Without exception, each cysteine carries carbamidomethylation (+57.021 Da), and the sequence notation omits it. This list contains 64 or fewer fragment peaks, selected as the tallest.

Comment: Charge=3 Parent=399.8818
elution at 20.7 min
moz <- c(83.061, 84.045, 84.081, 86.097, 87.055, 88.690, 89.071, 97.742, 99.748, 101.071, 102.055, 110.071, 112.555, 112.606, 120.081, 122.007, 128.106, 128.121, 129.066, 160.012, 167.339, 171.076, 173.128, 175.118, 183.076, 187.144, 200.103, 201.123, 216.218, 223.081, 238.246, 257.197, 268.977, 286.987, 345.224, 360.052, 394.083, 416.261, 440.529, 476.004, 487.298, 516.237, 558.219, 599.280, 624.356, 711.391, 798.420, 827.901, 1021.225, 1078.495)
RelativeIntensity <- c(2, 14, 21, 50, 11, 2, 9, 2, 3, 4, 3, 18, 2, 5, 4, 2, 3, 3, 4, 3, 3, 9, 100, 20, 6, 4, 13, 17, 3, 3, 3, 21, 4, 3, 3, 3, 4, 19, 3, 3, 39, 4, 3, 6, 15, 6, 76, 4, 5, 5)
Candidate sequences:
- SLAQSSHAAAVR (confidence 99%)
Modified residues: none
Error: -2.2 ppm
Matched intensity: 69%
Protein match: Mothers against decapentaplegic homolog (Smad4, Q6UEH7)
Ions assigned:
- imm. Q-NH3, 84.045
- imm. L/I, 86.097
- imm. Q, 101.071
- imm. H, 110.071
- a2, 173.128
- y1, 175.118
- int. AQ, 200.103
- b2, 201.123
- y3, 345.224
- y4, 416.261
- y5, 487.298
- y6, 624.356
- y7, 711.391
- y8, 798.420

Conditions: Biological source: Schistosoma mansoni. Recorded for this sample: material: esophageal fragment of adult worm; time: adult, 45 days after mouse infection. The proteins underwent trypsin digestion. Which instrument? Q Exactive HF.